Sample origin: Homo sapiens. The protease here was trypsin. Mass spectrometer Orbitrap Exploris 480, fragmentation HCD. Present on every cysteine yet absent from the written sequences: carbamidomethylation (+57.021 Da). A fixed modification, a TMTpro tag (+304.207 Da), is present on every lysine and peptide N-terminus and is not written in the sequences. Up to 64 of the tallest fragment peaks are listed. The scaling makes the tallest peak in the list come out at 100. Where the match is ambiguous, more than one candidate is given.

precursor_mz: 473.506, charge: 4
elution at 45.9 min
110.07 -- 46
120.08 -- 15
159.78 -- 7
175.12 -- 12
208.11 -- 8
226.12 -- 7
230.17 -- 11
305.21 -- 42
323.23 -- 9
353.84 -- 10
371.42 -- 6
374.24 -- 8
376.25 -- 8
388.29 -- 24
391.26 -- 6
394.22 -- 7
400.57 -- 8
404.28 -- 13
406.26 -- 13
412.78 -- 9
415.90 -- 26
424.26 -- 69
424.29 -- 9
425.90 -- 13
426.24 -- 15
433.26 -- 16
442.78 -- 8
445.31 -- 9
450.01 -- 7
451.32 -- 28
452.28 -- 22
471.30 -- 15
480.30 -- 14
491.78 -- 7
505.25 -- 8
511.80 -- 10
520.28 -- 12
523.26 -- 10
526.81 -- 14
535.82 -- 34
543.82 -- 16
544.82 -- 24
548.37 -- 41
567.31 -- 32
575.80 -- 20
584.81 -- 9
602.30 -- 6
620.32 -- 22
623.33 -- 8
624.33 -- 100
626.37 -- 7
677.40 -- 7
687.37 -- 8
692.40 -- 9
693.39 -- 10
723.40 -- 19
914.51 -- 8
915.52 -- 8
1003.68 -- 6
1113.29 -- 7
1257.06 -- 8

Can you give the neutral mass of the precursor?
Take the m/z, subtract 1.00728, multiply what remains by 4, and you get 1889.995 Da.

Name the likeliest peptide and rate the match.
FDGVEGPRT(ph)PK
Confidence in the match: 0.99
Other possibilities: -

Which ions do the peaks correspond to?
mz,ion
451.32,y1
548.37,y2
491.78,y5(2+)
520.28,y6(2+)
584.81,y7(2+)
452.28,b1
567.31,b2
624.33,b3
723.40,b4
442.78,y5-98(2+)
471.30,y6-98(2+)
535.82,y7-98(2+)
575.80,y7-18(2+)
623.33,b9-98(2+)
424.29,a1
120.08,F immonium
305.21,whole tag

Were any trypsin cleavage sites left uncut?
1 skipped, after R8.